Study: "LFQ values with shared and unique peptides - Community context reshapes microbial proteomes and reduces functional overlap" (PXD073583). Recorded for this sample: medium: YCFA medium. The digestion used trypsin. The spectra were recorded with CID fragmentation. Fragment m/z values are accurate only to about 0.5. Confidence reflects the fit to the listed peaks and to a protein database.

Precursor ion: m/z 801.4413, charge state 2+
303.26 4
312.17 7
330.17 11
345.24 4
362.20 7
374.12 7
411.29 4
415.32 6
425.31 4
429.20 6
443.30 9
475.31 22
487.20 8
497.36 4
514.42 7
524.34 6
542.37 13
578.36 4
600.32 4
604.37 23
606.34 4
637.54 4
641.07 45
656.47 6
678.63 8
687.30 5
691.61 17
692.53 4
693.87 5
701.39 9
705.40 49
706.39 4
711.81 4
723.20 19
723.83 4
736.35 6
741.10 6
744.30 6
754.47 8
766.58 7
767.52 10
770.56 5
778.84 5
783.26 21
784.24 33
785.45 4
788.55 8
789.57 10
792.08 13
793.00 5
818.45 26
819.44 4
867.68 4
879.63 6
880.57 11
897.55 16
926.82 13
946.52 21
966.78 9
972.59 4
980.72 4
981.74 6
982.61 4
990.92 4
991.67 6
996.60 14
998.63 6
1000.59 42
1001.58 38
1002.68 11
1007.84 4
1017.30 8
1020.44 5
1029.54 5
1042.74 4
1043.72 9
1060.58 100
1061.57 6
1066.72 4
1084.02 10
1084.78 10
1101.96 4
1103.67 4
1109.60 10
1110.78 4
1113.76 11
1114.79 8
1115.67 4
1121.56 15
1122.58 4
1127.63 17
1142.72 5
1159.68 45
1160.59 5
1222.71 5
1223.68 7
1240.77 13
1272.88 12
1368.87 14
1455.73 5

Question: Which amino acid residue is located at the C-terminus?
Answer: Lysine [K].

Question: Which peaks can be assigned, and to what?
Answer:
312.17 b3-H2O
330.17 b3
345.24 y3-NH3
362.20 y3
415.32 a4
425.31 b4-H2O
443.30 b4
475.31 y4
514.42 a5
524.34 b5-H2O
542.37 b5
604.37 y5
656.47 b6
687.30 y6-H2O
701.39 y12++
705.40 y6
706.39 y6 13C
767.52 b7-NH3
818.45 y7
819.44 y7 13C
880.57 b8-NH3
897.55 b8
946.52 y8
998.63 b9
1060.58 y9
1061.57 y9 13C
1109.60 b10-H2O
1110.78 b10-H2O 13C
1127.63 b10
1142.72 y10-NH3
1159.68 y10
1160.59 y10 13C
1222.71 b11-H2O
1223.68 b11-NH3
1240.77 b11
1272.88 y11
1368.87 b12
1455.73 b13

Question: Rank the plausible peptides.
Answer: LSEIVNQITELQSK (prob. 99%)

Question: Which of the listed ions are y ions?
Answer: y3, y4, y5, y6, y7, y8, y9, y10, y11 and y12.

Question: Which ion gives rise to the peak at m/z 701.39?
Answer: The ion at m/z 701.39 is y12++, corresponding to the last 12 residues (EIVNQITELQSK), charge 2+.

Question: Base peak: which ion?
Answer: The identity of the m/z 1060.58 peak is y9: the last 9 residues (NQITELQSK), charge 1+.